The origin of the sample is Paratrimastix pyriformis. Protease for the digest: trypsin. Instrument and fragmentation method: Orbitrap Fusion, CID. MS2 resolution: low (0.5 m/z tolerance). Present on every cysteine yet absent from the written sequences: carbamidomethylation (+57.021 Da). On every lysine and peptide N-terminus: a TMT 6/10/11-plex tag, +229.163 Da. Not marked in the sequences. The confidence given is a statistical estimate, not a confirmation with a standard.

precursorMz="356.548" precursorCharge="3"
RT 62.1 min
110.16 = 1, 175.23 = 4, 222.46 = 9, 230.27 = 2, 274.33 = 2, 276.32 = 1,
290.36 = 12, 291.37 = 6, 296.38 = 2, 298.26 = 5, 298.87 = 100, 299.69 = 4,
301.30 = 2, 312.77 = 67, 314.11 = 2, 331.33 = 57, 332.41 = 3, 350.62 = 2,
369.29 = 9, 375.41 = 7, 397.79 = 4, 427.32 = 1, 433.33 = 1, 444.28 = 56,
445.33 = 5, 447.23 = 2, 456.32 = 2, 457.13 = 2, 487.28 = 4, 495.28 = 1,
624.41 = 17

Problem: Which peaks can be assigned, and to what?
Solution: {"y1": 175.23, "y3": 331.33, "y4": 444.28, "y4^2": 222.46, "b2": 487.28, "b3": 624.41, "b3^2": 312.77, "b4^2": 369.29, "b5^2": 397.79, "y6-H2O^2": 375.41, "y4 isotope": 445.33}

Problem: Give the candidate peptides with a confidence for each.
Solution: {"AWHLGVR": "high, 99%"}